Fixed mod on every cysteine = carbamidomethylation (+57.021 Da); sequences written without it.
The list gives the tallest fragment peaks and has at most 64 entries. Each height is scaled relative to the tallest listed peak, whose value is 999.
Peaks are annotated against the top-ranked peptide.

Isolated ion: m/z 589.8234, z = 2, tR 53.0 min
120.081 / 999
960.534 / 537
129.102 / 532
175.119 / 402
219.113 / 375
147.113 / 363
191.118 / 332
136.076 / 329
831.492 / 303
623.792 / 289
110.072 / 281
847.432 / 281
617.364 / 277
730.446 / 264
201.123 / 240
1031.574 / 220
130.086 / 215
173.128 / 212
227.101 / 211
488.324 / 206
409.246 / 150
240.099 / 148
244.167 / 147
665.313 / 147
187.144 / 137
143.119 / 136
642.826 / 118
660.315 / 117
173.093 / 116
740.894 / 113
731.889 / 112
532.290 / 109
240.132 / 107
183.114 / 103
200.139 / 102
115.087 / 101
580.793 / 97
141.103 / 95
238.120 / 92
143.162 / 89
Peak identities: y1 +R = 175.12, y4 +TVL = 488.32, y5 +E = 617.36, y6 +I = 730.45, y7 +T = 831.49, y8 +E = 960.53, y9 +A = 1031.57, b2 +FA = 219.11, a2 = 191.12, internal-TV-CO = 173.13, internal-TV-H2O = 183.11, internal-TV = 201.12, imm F = 120.08
Sequence: FAETIETVLR (0.99)
Elemental formula: C53H87N13O17
Calculated mass: 1177.6343 Da
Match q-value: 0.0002
Stretches of unproven order: T7-L9

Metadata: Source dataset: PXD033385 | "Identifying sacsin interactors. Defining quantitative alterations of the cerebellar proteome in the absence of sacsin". The study's record names Homo sapiens and Mus musculus. Sample details: strain: C57BL/6; material: cerebellum; genotype: wild type; extract: whole tissue lysate (8 M urea); method: Orbitrap Exploris 480. Proteolytic enzyme: trypsin. Which fragmentation method? HCD.